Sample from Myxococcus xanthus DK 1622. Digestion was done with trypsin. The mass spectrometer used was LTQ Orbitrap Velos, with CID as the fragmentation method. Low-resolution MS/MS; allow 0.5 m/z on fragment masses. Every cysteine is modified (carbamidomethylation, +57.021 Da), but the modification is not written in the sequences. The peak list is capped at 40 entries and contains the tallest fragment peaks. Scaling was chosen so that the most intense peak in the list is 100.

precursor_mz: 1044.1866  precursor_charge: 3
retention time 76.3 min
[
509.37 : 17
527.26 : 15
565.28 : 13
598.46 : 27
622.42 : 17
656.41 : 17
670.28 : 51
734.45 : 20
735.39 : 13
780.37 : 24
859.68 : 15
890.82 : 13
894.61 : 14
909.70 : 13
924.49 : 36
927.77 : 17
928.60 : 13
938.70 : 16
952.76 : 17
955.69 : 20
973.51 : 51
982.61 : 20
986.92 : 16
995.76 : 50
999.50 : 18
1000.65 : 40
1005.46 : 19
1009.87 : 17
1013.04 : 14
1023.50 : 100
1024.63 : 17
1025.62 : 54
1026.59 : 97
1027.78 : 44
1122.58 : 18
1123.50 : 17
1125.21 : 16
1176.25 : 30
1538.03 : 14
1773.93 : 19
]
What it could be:
* QPAADVVVTATSPNLQGEQTVVTDAQGNYR with an M+1 precursor 75%
* QPAADVVVTATSPN(deam)LQGEQTVVTDAQGNYR 5%
Fragment matches under the best match:
  509.37 y4
  565.28 b6-NH3
  780.37 b8
  924.49 y8
  952.76 b10
  995.76 y18²⁺
  1005.46 y9-H2O
  1023.50 y9
  1024.63 y9 M+1
  1025.62 a11
  1122.58 y10
  1125.21 y21²⁺